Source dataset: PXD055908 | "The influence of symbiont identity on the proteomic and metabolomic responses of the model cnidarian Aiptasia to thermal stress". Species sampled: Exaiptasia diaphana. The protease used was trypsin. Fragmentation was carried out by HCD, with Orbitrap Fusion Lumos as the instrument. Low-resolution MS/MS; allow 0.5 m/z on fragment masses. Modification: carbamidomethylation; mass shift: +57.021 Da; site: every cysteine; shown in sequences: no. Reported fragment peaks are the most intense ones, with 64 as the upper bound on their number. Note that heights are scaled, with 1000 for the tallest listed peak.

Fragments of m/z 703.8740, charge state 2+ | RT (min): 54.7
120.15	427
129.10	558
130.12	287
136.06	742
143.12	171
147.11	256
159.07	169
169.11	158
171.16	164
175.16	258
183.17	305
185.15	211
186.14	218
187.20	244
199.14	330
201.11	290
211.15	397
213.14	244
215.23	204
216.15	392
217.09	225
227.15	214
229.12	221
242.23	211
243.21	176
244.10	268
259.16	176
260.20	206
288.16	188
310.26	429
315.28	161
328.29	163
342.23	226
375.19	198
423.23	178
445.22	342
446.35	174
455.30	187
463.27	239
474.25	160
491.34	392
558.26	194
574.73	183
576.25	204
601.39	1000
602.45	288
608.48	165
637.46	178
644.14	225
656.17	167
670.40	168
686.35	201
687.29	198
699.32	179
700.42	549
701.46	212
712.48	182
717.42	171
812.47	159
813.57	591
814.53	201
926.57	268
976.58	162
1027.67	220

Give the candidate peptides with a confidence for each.
ESYTIIVPEDLK - very high

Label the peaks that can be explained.
129.10 -> y1-H2O, 136.06 -> Y immonium, 147.11 -> y1, 199.14 -> b2-H2O, 217.09 -> b2, 242.23 -> y2-H2O, 260.20 -> y2, 375.19 -> y3, 463.27 -> b4-H2O, 576.25 -> b5-H2O, 601.39 -> y5, 602.45 -> y5 isotope, 700.42 -> y6, 701.46 -> y6 isotope, 813.57 -> y7, 814.53 -> y7 isotope, 926.57 -> y8, 1027.67 -> y9

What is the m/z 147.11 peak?
That's y1 at m/z 147.11, in other words the last residue (K), charge 1+.